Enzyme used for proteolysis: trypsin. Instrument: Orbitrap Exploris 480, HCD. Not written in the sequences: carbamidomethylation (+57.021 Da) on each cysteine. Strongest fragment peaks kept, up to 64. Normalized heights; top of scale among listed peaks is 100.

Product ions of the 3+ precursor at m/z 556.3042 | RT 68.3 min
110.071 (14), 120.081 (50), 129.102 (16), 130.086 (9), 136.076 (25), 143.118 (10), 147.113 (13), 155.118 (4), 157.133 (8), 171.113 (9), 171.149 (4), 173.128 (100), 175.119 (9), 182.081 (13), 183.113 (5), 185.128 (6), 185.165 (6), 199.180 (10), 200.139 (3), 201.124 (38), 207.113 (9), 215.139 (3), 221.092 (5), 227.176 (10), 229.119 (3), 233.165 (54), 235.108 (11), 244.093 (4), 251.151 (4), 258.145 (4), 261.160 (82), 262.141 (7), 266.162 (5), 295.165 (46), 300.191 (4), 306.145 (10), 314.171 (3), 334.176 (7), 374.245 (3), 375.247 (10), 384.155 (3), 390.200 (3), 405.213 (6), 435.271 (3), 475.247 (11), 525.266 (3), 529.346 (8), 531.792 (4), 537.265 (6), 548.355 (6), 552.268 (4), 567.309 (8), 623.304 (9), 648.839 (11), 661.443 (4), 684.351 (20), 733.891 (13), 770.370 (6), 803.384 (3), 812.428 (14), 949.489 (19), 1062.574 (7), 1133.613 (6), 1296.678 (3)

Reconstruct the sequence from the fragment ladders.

Converting the precursor at m/z 556.3042 (3+) to neutral mass gives 1665.891 Da.

Series: y; read from: C-terminus; start: water plus a proton (19.018):
y1 147.113: +128.095 = K
y2 262.141: +115.028 = D
y3 390.200: +128.059 = Q
y4 537.265: +147.065 = F
y6 812.428: +275.163 = tentatively F + K, order unknown
y7 949.489: +137.061 = H
y8 1062.574: +113.085 = L/I
y9 1133.613: +71.039 = A
y10 1296.678: +163.065 = Y
MH+ - last y ion: 370.22 = a stretch that the mass alone does not identify

b-ion series, N-terminus onward, starting at 1.007 (a proton):
b2 201.124: +200.117 = tentatively L/I + S, or T + V, order unknown
b3 300.191: +99.067 = V

The complement of y 1296.678 lies 71.04 from b 300.191: A

Result: <200.117>VAYALH<275.163>FQDK, incomplete where a mass is shown. Mass does not tell L from I, so L stands for either.

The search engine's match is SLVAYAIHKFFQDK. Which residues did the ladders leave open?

The gap of 200.117 is SL, calculated 200.116.
The gap of 275.163 is KF, calculated 275.163.
Peptide mass: 1665.888 Da (calculated).

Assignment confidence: 99%
Assignments:
- 147.11: y1
- 262.14: y2
- 390.20: y3
- 537.27: y4
- 812.43: y6
- 949.49: y7
- 475.25: y7(2+)
- 1062.57: y8
- 531.79: y8(2+)
- 1133.61: y9
- 567.31: y9(2+)
- 1296.68: y10
- 648.84: y10(2+)
- 684.35: y11(2+)
- 733.89: y12(2+)
- 201.12: b2
- 300.19: b3
- 129.10: y1-H2O
- 130.09: y1-NH3
- 183.11: b2-H2O
- 173.13: a2
- 143.12: VA-CO internal
- 157.13: AI-CO internal
- 171.11: VA internal
- 185.13: AI internal
- 207.11: AY-CO internal
- 235.11: AY internal
- 244.09: QD internal
- 251.15: IH internal
- 266.16: HK internal
- 306.15: AYA internal
- 334.18: VAY internal
- 405.21: VAYA internal
- 110.07: H immonium
- 120.08: F immonium
- 136.08: Y immonium